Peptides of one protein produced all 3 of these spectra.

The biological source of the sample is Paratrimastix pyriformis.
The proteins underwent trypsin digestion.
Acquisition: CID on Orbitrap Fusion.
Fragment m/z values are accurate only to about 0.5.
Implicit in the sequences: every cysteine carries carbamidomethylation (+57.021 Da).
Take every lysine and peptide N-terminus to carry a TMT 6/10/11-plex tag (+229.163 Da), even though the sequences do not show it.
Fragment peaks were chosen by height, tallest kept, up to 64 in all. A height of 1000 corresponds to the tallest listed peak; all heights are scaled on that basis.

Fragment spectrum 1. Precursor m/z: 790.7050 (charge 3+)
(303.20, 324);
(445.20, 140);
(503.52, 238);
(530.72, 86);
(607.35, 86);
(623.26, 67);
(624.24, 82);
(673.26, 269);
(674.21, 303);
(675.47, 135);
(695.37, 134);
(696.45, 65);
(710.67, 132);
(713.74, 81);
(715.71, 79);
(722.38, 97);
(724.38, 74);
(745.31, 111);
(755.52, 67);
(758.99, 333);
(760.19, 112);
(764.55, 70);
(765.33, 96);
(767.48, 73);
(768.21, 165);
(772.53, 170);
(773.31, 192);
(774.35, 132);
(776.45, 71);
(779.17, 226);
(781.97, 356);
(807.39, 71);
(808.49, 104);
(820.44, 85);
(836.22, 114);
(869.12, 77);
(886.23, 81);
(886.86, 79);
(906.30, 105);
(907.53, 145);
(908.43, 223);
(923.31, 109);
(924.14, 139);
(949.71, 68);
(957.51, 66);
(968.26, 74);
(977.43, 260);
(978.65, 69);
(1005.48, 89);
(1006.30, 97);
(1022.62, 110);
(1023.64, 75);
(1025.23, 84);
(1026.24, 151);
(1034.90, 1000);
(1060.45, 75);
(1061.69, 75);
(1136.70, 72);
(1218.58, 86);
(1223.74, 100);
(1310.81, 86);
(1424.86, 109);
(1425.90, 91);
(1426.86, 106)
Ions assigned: 303.20 -> y2 +QR | 765.33 -> y6 | 836.22 -> y7 +A | 923.31 -> y8 +S | 1060.45 -> y9 +H | 530.72 -> y9^2+ | 1218.58 -> y11 +AS | 607.35 -> b3 +DYV | 820.44 -> b5 +NV | 1005.48 -> b7 +NA | 1223.74 -> b9 +FA | 1310.81 -> b10 +S | 724.38 -> b11^2+ +H | 768.21 -> b12^2+ +S | 869.12 -> b14^2+ +AM | 1034.90 -> b17^2+ +TDD | 674.21 -> y12-H2O^2+ | 758.99 -> b12-H2O^2+ | 977.43 -> b16^2+ or a7
Ranking:
1. DYVNVNAFASHSAMTDDQR (confidence 99%)

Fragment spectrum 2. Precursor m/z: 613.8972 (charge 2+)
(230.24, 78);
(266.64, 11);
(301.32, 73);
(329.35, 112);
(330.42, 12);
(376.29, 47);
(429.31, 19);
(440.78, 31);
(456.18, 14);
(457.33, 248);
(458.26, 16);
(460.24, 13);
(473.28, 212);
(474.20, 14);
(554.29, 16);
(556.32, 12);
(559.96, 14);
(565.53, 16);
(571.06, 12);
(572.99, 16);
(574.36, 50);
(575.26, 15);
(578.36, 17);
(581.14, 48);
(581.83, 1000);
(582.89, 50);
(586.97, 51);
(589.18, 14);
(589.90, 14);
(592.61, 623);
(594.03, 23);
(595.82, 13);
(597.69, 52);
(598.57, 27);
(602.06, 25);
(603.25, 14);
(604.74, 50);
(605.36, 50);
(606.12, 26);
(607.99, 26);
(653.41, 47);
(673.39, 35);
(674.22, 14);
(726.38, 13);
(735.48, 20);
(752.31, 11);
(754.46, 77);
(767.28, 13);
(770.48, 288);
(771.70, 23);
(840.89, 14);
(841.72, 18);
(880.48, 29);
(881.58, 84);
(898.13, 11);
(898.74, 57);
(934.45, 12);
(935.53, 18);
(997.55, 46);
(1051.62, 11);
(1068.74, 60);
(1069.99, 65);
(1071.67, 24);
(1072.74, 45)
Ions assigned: 376.29 -> y1 +K | 473.28 -> y2 +P | 574.36 -> y3 +T | 673.39 -> y4 +V | 770.48 -> y5 +P | 329.35 -> b1 +V | 457.33 -> b2 +Q | 653.41 -> b4 +PV | 754.46 -> b5 +T | 880.48 -> y6-H2O | 881.58 -> y6-NH3 | 440.78 -> y6-H2O^2+ | 301.32 -> a1 | 458.26 -> b2 M+1 | 474.20 -> y2 M+1 | 575.26 -> y3 M+1 | 674.22 -> y4 M+1
Ranking:
1. VQPVTPK (confidence 99%)

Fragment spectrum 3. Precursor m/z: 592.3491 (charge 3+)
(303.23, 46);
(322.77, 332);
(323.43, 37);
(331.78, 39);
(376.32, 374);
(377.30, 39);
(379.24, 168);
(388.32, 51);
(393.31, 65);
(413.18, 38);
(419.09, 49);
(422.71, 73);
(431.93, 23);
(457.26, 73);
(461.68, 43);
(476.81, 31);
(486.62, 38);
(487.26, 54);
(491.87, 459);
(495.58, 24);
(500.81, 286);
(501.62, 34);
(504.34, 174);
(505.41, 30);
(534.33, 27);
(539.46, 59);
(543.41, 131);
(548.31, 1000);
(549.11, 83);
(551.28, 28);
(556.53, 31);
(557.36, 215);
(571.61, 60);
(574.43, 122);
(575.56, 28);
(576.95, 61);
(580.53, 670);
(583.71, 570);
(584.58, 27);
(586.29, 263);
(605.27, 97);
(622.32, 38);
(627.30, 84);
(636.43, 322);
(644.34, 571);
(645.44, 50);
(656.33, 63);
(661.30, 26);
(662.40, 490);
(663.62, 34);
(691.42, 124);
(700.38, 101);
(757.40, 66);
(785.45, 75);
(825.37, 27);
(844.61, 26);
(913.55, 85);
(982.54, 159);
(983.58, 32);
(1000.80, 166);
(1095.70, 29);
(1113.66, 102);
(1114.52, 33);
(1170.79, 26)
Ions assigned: 376.32 -> y1 +K | 504.34 -> y2 +Q | 605.27 -> y3 +T | 303.23 -> y3^2+ | 662.40 -> y4 +G | 331.78 -> y4^2+ | 388.32 -> y5^2+ +I | 431.93 -> y6^2+ +S | 543.41 -> b3 +IEA | 785.45 -> b5 +LE | 913.55 -> b6 +Q | 457.26 -> b6^2+ | 500.81 -> b7^2+ +S | 1113.66 -> b8 +I | 557.36 -> b8^2+ | 1170.79 -> b9 +G | 636.43 -> b10^2+ +T | 700.38 -> b11^2+ +Q | 982.54 -> b7-H2O | 491.87 -> b7-H2O^2+ | 548.31 -> b8-H2O^2+ | 627.30 -> b10-H2O^2+ | 691.42 -> b11-H2O^2+ | 377.30 -> y1 M+1 | 505.41 -> y2 M+1 | 1114.52 -> b8 M+1
Ranking:
1. IEALEQSIGTQK (confidence 99%)

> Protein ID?
Syntaxin 18 (PAPYR_8581, A0ABQ8UAE3).

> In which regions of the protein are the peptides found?
VQPVTPK (31-37), DYVNVNAFASHSAMTDDQR (73-91), IEALEQSIGTQK (109-120).

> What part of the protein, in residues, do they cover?
Coverage: 38 of 346 residues, 11%.